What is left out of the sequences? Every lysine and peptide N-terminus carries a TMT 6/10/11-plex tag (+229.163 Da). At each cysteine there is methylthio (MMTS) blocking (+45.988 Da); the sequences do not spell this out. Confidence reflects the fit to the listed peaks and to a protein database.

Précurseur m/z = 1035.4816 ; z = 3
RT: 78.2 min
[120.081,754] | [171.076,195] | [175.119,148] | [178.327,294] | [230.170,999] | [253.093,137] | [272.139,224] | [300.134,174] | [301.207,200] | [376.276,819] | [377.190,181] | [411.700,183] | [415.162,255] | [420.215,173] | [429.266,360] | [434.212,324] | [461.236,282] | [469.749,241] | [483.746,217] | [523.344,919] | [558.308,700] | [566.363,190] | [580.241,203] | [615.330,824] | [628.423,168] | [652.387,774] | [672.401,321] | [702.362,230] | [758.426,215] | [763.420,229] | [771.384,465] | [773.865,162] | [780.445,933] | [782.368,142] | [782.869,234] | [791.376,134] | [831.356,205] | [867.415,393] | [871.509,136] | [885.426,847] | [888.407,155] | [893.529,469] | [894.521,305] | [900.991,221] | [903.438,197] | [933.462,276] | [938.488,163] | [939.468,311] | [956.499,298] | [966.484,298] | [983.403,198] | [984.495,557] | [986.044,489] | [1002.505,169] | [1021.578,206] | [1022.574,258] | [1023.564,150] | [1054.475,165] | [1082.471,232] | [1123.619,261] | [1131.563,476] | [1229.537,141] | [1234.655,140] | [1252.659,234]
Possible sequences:
1. AGAEGSS(ph)NVFSM(ox)FDQTQIQEFKE 90%
2. AGAEGS(ph)SNVFSM(ox)FDQTQIQEFKE 5%
The fragments leave the site open.
PTMs: phosphorylation on S7 and oxidation on M12
Chemical formula: C126[13C]8H205N30[15N]2O48PS
Calculated mass: 3103.4251 Da
Intensity explained: 41%
Protein match: Myosin regulatory light chain 11 (Myl11, P97457)
Position in protein: 10-32
Taxon: Mus musculus
Fragment matches for the leading candidate: immonium F at 120.081; whole tag at 230.170; b1 at 301.207; b3 at 429.266; b4 at 558.308; b5 at 615.330; y3 at 652.387; b6 at 702.362; y4-H2O at 763.420; b7-H3PO4 at 771.384; b8-H3PO4 at 885.426; b8 at 983.403; b9-H3PO4 at 984.495; y6 at 1022.574; a9 at 1054.475; b9 at 1082.471; b10-H3PO4 at 1131.563; b10 at 1229.537; y8-NH3 at 1234.655

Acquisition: Sampled organism(s): Mus musculus. Sample conditions: strain: C57BL/6J; material: quadriceps muscle; extract: TiO2 phosphopeptide enrichment (acetyl-lysine flow-through); sex: male; mixed groups: young, aged, aged + Corylin, pooled reference. Peptides were produced with trypsin as the protease. Spectra from Orbitrap Fusion Lumos.